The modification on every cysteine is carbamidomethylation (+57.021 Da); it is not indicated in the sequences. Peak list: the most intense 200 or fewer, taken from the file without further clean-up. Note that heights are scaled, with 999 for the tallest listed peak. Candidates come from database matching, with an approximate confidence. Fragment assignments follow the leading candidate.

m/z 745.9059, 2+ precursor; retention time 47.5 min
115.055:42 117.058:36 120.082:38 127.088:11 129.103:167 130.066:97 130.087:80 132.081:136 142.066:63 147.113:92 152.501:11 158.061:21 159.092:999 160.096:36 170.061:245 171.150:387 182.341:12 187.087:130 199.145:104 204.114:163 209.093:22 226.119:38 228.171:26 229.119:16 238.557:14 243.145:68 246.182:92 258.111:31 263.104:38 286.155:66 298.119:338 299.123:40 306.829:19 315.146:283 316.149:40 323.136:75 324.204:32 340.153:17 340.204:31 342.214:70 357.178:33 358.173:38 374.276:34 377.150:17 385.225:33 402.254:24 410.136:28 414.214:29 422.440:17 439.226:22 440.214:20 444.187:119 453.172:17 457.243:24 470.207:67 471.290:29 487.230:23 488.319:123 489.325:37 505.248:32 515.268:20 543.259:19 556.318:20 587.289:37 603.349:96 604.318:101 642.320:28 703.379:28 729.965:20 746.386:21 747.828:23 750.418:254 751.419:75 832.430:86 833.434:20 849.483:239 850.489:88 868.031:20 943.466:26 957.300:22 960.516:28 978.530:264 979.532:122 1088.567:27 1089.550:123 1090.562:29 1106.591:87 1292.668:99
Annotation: 120.082 imm. F, 129.103 y1-H2O, 130.087 y1-NH3, 147.113 y1, 159.092 imm. W, 160.096 imm. W isotope, 171.150 a2, 199.145 b2, 228.171 y2-H2O, 229.119 internal EV, 243.145 internal NK, 246.182 y2, 258.111 internal QE, 263.104 internal FD, 286.155 internal VW, 315.146 internal WQ, 316.149 internal WQ isotope, 342.214 internal NKV, 357.178 internal QEV, 358.173 internal DNK, 374.276 y3, 377.150 internal FDN, 385.225 b3, 414.214 internal VWQ, 444.187 internal WQE, 457.243 internal DNKV, 471.290 y4-NH3, 488.319 y4, 489.325 y4 isotope, 543.259 internal VWQE, 603.349 y5, 750.418 y6, 751.419 y6 isotope, 849.483 y7, 850.489 y7 isotope, 960.516 y8-H2O, 978.530 y8, 979.532 y8 isotope, 1106.591 y9, 1292.668 y10
Sequence: VVWQEVFDNKVK [confident]
Monoisotopic mass: 1489.7929 Da | Error: +2.9 ppm | Source protein: Beta-hexosaminidase subunit alpha (HEXA, P06865) | Position in protein: 371-382 | Measured neutral mass: 1489.797 Da | Order not fixed by the main ion series: none

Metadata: The sample was prepared from Homo sapiens. Ion dissociation was performed by HCD.